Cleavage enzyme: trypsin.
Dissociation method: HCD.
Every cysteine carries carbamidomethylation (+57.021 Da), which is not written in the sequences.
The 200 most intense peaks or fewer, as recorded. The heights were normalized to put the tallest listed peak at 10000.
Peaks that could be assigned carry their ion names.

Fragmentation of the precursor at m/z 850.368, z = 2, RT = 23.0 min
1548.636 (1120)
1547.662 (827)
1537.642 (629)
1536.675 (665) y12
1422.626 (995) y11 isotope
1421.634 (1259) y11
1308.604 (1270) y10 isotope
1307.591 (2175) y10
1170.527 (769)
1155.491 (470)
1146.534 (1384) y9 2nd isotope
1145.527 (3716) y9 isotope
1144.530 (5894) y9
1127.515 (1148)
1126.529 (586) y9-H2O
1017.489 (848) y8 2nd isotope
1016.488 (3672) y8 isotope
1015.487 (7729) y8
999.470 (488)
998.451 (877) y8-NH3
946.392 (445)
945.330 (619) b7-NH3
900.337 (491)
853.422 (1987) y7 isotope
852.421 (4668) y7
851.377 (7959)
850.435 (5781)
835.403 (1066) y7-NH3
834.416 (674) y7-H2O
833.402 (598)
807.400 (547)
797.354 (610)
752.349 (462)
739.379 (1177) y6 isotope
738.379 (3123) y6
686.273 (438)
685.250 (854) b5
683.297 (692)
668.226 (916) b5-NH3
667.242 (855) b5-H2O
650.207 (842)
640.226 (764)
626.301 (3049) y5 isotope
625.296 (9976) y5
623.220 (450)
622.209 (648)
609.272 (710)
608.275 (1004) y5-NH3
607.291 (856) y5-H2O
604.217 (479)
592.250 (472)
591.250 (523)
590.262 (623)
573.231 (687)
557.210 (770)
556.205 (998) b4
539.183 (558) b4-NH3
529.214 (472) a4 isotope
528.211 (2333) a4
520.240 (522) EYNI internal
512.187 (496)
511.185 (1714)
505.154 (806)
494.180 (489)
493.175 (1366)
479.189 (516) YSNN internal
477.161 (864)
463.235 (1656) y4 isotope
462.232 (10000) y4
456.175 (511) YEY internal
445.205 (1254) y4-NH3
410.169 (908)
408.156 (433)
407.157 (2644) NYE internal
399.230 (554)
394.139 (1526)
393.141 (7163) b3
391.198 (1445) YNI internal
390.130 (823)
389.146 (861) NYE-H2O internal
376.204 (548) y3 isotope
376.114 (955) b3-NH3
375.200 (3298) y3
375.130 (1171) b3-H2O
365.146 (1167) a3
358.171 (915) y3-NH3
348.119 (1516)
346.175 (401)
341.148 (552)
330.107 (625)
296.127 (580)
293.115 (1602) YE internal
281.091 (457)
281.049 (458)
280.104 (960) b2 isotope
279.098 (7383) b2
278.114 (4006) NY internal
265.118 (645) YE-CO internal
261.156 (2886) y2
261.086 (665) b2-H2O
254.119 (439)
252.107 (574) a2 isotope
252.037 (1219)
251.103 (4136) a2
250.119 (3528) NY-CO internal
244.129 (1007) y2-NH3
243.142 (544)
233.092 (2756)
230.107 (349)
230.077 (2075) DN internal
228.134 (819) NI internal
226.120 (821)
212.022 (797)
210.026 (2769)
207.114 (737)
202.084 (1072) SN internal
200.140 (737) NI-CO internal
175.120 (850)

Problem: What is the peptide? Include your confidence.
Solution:
1. YDNYEYNIYSNNK (confidence 99%)

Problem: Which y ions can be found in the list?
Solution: y2, y3, y4, y5, y6, y7, y8, y9, y10, y11 and y12.

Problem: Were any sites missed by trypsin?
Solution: There are none.

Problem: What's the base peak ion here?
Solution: For m/z 462.232, the assignment is y4: the last 4 residues (SNNK), charge 1+.

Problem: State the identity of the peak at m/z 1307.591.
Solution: The ion y10 accounts for m/z 1307.591: the last 10 residues (YEYNIYSNNK), charge 1+.